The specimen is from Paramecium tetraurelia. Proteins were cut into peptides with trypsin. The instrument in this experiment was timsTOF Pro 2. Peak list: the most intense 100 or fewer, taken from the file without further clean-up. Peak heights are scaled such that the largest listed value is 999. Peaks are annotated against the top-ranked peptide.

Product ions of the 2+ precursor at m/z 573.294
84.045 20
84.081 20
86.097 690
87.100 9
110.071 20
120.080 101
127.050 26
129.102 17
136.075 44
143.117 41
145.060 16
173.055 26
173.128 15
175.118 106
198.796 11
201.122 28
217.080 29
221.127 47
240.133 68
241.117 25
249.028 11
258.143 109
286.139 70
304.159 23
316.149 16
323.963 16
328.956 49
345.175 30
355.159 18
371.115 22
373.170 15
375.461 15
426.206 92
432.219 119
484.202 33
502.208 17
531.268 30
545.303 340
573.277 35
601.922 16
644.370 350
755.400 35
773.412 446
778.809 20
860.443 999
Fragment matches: 175.118 [y1+ +R] | 304.159 [y2+ +E] | 432.219 [y3+ +Q] | 545.303 [y4+ +I] | 644.370 [y5+ +V] | 773.412 [y6+ +E] | 860.443 [y7+ +S] | 173.055 [b2+ +N(deam)G] | 286.139 [b3+ +L] | 373.170 [b4+ +S] | 502.208 [b5+ +E] | 755.400 [y6-H2O+] | 355.159 [b4-H2O+] | 484.202 [b5-H2O+] | 145.060 [a2+] | 258.143 [a3+] | 345.175 [a4+] | 173.128 [LS-CO internal] | 201.122 [LS internal] | 217.080 [SE internal] | 316.149 [SEV internal] | 84.045 [imm(E-H2O)] | 86.097 [imm(L/I)] | 87.100 [imm(L/I) iso1]
Possible sequences: {"N(deam)GLSEVIQER": "99%"}
PTMs: deamidation on N1
Chemical formula: C47H80N14O19
Calculated mass: 1144.5724 Da
Share of listed intensity explained: 83%
Backbone bonds with an ion: 8 of 9
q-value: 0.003
Neutral mass: 1144.573 Da